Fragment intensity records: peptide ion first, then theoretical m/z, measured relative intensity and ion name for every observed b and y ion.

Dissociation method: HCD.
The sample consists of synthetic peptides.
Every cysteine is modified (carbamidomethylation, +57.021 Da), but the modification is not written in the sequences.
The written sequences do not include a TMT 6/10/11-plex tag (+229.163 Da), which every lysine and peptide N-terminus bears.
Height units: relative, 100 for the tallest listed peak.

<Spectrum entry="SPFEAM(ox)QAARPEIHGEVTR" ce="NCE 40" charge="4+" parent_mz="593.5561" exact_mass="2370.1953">
<mz_values>175.119 276.167 317.202 349.683 375.235 406.225 414.255 422.230 504.278 519.272 561.299 597.323 632.841 653.323 667.840 668.360 690.366 698.358 699.353 716.366 732.389 761.403 780.888 811.442 837.430 841.426 908.439 940.485 1037.537</mz_values>
<intensity_values>28 5 51 28 14 4 5 2 8 7 100 3 15 4 2 34 62 19 7 3 31 30 17 11 4 3 3 2 24</intensity_values>
<assignment>"y1" "y2" "b1" "y6++" "y3" "y7++" "b2" "y11+++" "y4" "y9++" "y5" "y10++" "y11++" "y17+++" "b10++" "y12++" "b4" "y6" "b17+++" "b11++" "y13++" "b5" "b12++" "y7" "b13++" "y15++" "b6" "y8" "y9"</assignment>
</Spectrum>

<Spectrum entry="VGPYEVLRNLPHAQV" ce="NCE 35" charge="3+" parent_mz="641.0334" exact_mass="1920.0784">
<mz_values>118.086 246.145 317.182 329.239 386.260 454.241 483.313 551.294 572.340 573.841 629.361 646.376 685.903 734.430 775.419 802.959 838.478 874.487 987.571</mz_values>
<intensity_values>1 7 3 7 8 3 2 7 8 1 69 6 100 17 12 40 15 3 1</intensity_values>
<assignment>"y1" "y2" "y3" "b1" "b2" "y4" "b3" "y5" "b8++" "y10++" "b9++" "b4" "b10++" "b11++" "b5" "b12++" "b13++" "b6" "b7"</assignment>
</Spectrum>

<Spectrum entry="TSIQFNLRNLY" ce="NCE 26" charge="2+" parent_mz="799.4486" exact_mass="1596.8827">
<mz_values>331.218 418.250 531.334 595.348 652.370 659.393 678.393 708.912 792.436 806.461 920.504 939.505 1033.588 1067.563 1180.647 1267.679</mz_values>
<intensity_values>16 14 21 58 28 38 8 100 12 31 26 19 20 27 20 40</intensity_values>
<assignment>"b1" "b2" "b3" "b8++" "b9++" "b4" "y5" "b10++" "y6" "b5" "b6" "y7" "b7" "y8" "y9" "y10"</assignment>
</Spectrum>

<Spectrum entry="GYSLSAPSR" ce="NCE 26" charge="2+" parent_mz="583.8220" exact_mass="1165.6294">
<mz_values>175.119 287.192 359.204 430.241 450.255 517.273 537.287 630.357 650.371 717.389 737.403 808.440 880.452 992.525</mz_values>
<intensity_values>38 12 14 7 11 9 12 4 16 17 28 100 10 35</intensity_values>
<assignment>"y1" "b1" "y3" "y4" "b2" "y5" "b3" "y6" "b4" "y7" "b5" "b6" "y8" "b8"</assignment>
</Spectrum>

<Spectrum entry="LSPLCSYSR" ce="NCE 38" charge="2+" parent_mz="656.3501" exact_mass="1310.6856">
<mz_values>175.119 262.151 343.254 425.214 430.286 441.711 485.227 512.246 527.339 640.423 672.277 785.361 800.454 882.414 887.486 969.446 1050.549 1137.581</mz_values>
<intensity_values>79 14 100 10 95 4 1 15 4 50 13 6 23 54 27 64 7 14</intensity_values>
<assignment>"y1" "y2" "b1" "y3" "b2" "y7++" "y8++" "y4" "b3" "b4" "y5" "y6" "b5" "y7" "b6" "y8" "b7" "b8"</assignment>
</Spectrum>

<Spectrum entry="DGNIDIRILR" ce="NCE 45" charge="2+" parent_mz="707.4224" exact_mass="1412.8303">
<mz_values>175.119 288.203 335.740 345.197 401.287 402.219 507.283 516.262 535.327 620.367 629.346 670.472 744.373 857.457</mz_values>
<intensity_values>97 20 12 44 27 13 6 62 2 3 19 12 100 11</intensity_values>
<assignment>"y1" "y2" "y5++" "b1" "y3" "b2" "b7++" "b3" "y9++" "b9++" "b4" "y5" "b5" "b6"</assignment>
</Spectrum>

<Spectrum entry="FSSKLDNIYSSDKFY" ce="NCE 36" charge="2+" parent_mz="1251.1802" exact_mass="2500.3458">
<mz_values>377.239 464.271 551.303 625.861 682.403 686.407 763.935 801.434 888.466 908.561 975.498 976.032 1019.549 1021.645 1063.065 1087.109 1136.672 1138.562 1160.643 1250.714 1363.799 1365.689 1480.716 1526.862 1593.800 1815.953</mz_values>
<intensity_values>24 14 10 7 6 100 4 12 13 32 25 3 3 14 9 16 61 20 10 38 9 18 6 3 2 3</intensity_values>
<assignment>"b1" "b2" "b3" "b7++" "b8++" "y3" "b9++" "y4" "y5" "b4" "y6" "y12++" "y13++" "b5" "y14++" "b13++" "b6" "y7" "b14++" "b7" "b8" "y9" "y10" "b9" "y11" "b12"</assignment>
</Spectrum>

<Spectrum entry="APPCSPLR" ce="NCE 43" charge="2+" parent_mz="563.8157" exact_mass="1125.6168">
<mz_values>175.119 288.203 301.207 365.189 385.256 398.260 413.716 472.288 632.318 655.344 729.371 742.376 826.424</mz_values>
<intensity_values>75 3 100 5 20 27 2 17 14 11 30 12 41</intensity_values>
<assignment>"y1" "y2" "b1" "y6++" "y3" "b2" "y7++" "y4" "y5" "b4" "y6" "b5" "y7"</assignment>
</Spectrum>

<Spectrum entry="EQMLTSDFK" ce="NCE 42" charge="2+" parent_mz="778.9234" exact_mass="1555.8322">
<mz_values>359.213 376.276 487.271 523.344 618.312 638.371 725.403 731.396 826.451 832.444 919.476 939.535 1034.503 1070.575 1181.571 1198.634</mz_values>
<intensity_values>88 39 100 72 58 10 13 27 14 10 3 6 16 4 2 2</intensity_values>
<assignment>"b1" "y1" "b2" "y2" "b3" "y3" "y4" "b4" "y5" "b5" "b6" "y6" "b7" "y7" "b8" "y8"</assignment>
</Spectrum>

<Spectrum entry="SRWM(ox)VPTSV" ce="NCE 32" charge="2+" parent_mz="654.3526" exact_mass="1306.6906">
<mz_values>118.086 205.118 306.166 317.202 403.219 403.713 453.247 473.303 501.773 502.287 552.297 595.813 659.383 806.418 905.486 1103.587</mz_values>
<intensity_values>5 35 8 3 100 16 31 11 18 14 46 55 3 5 21 3</intensity_values>
<assignment>"y1" "y2" "y3" "b1" "y4" "b4++" "b5++" "b2" "b6++" "y5" "b7++" "b8++" "b3" "b4" "b5" "b7"</assignment>
</Spectrum>

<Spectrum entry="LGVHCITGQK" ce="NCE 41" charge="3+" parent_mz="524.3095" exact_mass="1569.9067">
<mz_values>318.705 343.254 376.276 398.720 400.276 499.344 504.334 561.356 636.403 662.403 775.488 796.434 935.518</mz_values>
<intensity_values>33 7 28 12 38 100 8 31 32 42 9 3 4</intensity_values>
<assignment>"b4++" "b1" "y1" "b5++" "b2" "b3" "y2" "y3" "b4" "y4" "y5" "b5" "y6"</assignment>
</Spectrum>

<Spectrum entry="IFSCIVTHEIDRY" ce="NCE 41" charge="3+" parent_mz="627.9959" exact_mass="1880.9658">
<mz_values>182.081 338.182 343.254 416.701 453.209 467.225 490.323 566.293 577.355 695.336 737.385 770.367 832.395 850.469 933.442 949.538 1032.511 1050.586</mz_values>
<intensity_values>3 48 43 19 5 8 37 26 48 42 100 16 28 34 31 8 14 4</intensity_values>
<assignment>"y1" "y2" "b1" "y6++" "y3" "y7++" "b2" "y4" "b3" "y5" "b4" "y12++" "y6" "b5" "y7" "b6" "y8" "b7"</assignment>
</Spectrum>